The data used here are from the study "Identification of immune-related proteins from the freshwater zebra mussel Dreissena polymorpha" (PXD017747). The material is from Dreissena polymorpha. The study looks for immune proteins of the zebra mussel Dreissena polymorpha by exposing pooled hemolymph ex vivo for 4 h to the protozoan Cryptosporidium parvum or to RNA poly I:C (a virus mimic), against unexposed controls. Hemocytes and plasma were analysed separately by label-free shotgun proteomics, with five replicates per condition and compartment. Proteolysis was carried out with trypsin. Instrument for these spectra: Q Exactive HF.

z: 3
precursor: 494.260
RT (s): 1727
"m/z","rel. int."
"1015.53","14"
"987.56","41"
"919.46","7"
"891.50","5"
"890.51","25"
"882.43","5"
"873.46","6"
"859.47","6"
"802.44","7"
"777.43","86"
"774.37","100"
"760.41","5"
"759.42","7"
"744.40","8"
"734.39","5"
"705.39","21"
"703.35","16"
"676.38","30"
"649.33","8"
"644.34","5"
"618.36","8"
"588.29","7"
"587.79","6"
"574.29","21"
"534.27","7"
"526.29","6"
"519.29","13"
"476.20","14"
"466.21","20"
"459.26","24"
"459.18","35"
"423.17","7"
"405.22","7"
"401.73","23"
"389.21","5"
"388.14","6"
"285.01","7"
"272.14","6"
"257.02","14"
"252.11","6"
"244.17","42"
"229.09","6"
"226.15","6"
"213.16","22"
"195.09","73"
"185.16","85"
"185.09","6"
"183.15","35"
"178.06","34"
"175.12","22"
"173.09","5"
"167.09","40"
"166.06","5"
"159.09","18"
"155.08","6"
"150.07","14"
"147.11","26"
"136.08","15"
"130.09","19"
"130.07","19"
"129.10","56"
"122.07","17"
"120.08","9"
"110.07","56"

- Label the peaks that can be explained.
    777.43 y6
  195.09 b2
  110.07 immonium H
  129.10 y1-H2O
  244.17 y2
  987.56 y8
  167.09 a2
  676.38 y5
  147.11 y1
  890.51 y7
  130.09 y1-NH3
  476.20 b7-H2O
  120.08 immonium F
  534.27 internal TFRE
  405.22 internal TFR
  423.17 b6
  759.42 y6-H2O
  229.09 internal GGGG
  226.15 y2-H2O
  252.11 b3
  389.21 y6^2
  760.41 y6-NH3

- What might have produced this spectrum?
  - GHGGGGAPITFREPK (confidence 99%)
Further peaks fit a co-eluting peptide: VSPSVASSVR, charge 2, m/z 494.77; its peaks: y1 175.12, y5 519.29, y6 618.36, y7 705.39, y8 802.44